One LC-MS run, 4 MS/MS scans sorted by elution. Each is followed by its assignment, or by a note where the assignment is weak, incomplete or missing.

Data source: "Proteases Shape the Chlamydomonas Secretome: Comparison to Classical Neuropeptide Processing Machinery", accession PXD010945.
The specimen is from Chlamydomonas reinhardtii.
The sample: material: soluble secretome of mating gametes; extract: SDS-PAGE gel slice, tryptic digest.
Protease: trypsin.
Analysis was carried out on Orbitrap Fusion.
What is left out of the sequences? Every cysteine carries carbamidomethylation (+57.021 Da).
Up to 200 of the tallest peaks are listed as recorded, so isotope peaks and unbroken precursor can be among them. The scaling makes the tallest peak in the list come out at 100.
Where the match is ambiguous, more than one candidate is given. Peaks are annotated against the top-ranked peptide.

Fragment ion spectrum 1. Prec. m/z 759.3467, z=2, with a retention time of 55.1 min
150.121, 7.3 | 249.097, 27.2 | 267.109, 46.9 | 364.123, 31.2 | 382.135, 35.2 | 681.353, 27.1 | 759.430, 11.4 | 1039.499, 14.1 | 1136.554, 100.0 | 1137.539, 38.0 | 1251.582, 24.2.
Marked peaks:
| m/z | ion |
|---|---|
| 681.353 | y5 |
| 1039.499 | y9 |
| 1136.554 | y10 |
| 1251.582 | y11 |
| 267.109 | b2 |
| 382.135 | b3 |
| 249.097 | b2-H2O |
| 364.123 | b3-H2O |
ID: EHDPSGVDIEYTR - 90%
Modified residues: none
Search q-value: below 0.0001

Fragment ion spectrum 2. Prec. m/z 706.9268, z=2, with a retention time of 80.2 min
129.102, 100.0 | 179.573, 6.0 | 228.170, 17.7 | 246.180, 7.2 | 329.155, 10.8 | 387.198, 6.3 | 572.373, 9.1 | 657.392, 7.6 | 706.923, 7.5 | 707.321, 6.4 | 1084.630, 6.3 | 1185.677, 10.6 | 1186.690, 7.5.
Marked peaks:
| m/z | ion |
|---|---|
| 246.180 | y2 |
| 572.373 | y5 |
| 1084.630 | y10 |
| 1185.677 | y11 |
| 657.392 | y12++ |
| 228.170 | b2 |
| 129.102 | y1-H2O |
| 706.923 | p++ |
| 1186.690 | y11 isotope |
ID: VKTEGNVINLVVK - 90%
Modified residues: none
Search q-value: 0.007

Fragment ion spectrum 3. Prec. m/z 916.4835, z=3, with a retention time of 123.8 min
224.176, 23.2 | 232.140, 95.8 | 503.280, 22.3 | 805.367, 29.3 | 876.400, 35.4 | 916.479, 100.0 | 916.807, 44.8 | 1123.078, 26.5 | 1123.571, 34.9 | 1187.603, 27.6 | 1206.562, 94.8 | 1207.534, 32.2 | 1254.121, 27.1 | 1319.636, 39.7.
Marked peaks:
| m/z | ion |
|---|---|
| 232.140 | y2 |
| 805.367 | y7 |
| 876.400 | y8 |
| 1206.562 | y11 |
| 1319.636 | y12 |
| 1123.078 | y21++ |
| 503.280 | b5 |
| 224.176 | b2-H2O |
| 916.479 | p+++ |
| 916.807 | p+++ isotope |
| 1123.571 | y21++ isotope |
ID: KLSSSPLTLSISDVLSDKADELTDGR - 60%; or other - 40%

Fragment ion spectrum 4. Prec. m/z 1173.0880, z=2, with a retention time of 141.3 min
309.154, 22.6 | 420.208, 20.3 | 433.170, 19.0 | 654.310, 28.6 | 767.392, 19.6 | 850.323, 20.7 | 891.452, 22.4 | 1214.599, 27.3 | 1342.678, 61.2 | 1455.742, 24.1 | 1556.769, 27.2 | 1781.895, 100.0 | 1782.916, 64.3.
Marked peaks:
| m/z | ion |
|---|---|
| 420.208 | y4 |
| 654.310 | y6 |
| 767.392 | y7 |
| 1214.599 | y11 |
| 1342.678 | y13 |
| 1455.742 | y14 |
| 1556.769 | y15 |
| 1781.895 | y18 |
| 891.452 | y18++ |
| 433.170 | b4-H2O |
ID: FTDSLPGATIGAAFQTISFDTGK - 90%
Modified residues: none
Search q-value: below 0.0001